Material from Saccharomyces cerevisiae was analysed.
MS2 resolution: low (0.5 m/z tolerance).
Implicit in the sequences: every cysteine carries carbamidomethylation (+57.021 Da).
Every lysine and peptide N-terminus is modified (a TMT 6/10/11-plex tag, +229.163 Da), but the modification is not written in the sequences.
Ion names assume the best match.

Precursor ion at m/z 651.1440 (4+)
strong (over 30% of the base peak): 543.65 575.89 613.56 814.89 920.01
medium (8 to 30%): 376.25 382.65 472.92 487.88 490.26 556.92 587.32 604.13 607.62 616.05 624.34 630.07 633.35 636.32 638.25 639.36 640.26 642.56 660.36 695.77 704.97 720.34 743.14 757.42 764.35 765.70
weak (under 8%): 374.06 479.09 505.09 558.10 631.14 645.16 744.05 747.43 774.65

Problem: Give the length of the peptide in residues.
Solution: It has 14 residues.

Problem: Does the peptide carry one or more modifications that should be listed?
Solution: No.

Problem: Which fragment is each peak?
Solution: y1 +K (376.25), y2 +N (490.26), y4 +NC (764.35), y4++ (382.65), y6++ +PI (487.88), b2++ +KK (472.92), b7++ (757.42), b7+++ (505.09), b8++ +D (814.89), b8+++ (543.65), b9+++ +P (575.89), b10++ +I (920.01), b10+++ (613.56), b12+++ +NC (704.97), y3-NH3 (633.35), y4-NH3 (747.43), b1 or b4++ (587.32)

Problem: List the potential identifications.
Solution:
1. KKNDLILDPINCNK 99%

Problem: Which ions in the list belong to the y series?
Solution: y1, y2, y4 and y6.

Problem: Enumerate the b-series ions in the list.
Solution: b2, b7, b8, b9, b10 and b12.

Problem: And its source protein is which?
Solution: Translation initiation factor eIF2B subunit gamma (GCD1, P09032), residues 345 to 358.